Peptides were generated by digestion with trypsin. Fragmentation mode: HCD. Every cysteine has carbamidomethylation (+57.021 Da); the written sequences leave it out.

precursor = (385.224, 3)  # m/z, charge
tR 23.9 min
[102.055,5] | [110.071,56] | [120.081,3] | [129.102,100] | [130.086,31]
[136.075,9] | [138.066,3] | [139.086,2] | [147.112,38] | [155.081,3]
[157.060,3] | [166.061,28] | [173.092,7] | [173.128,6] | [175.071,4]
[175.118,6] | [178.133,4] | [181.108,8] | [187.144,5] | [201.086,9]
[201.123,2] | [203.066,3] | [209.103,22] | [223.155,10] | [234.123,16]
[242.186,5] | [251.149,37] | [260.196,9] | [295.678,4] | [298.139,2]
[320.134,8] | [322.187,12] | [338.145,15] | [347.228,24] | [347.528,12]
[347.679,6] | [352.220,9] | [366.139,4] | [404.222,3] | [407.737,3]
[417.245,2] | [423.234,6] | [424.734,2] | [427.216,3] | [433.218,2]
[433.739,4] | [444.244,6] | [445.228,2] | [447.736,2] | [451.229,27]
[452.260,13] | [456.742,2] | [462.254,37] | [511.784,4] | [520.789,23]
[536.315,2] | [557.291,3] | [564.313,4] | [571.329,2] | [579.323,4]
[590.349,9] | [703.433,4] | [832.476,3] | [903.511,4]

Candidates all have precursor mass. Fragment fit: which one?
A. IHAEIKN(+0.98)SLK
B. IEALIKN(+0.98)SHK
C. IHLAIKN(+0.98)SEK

IHAEIKN(+0.98)SLK, option A. The number of matched b and y ions is 18 for A, 2 for B and 5 for C.

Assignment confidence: 99%
Ion assignments: [(129.10, "y1-H2O"), (110.07, "imm H"), (147.11, "y1"), (462.25, "y4"), (251.15, "b2"), (130.09, "y1-NH3"), (451.23, "b4"), (347.23, "y3"), (520.79, "y9++"), (209.10, "internal-HA"), (338.15, "internal-HAE"), (452.26, "y8++"), (347.53, "y9+++"), (322.19, "b3"), (223.16, "a2"), (590.35, "y5"), (201.09, "internal-AE"), (260.20, "y2"), (352.22, "y6++"), (320.13, "internal-HAE-H2O"), (181.11, "internal-HA-CO"), (173.09, "internal-AE-CO"), (173.13, "internal-SL-CO"), (423.23, "a4"), (444.24, "y4-H2O"), (242.19, "y2-H2O"), (102.06, "imm E"), (564.31, "b5"), (703.43, "y6"), (903.51, "y8"), (511.78, "y9-H2O++"), (295.68, "y5++"), (175.07, "internal-N(+0.98)S-CO"), (832.48, "y7"), (203.07, "internal-N(+0.98)S"), (404.22, "b7++"), (407.74, "y7-H2O++"), (201.12, "internal-SL"), (447.74, "b8++"), (536.32, "a5"), (445.23, "y4-NH3"), (433.22, "b4-H2O")]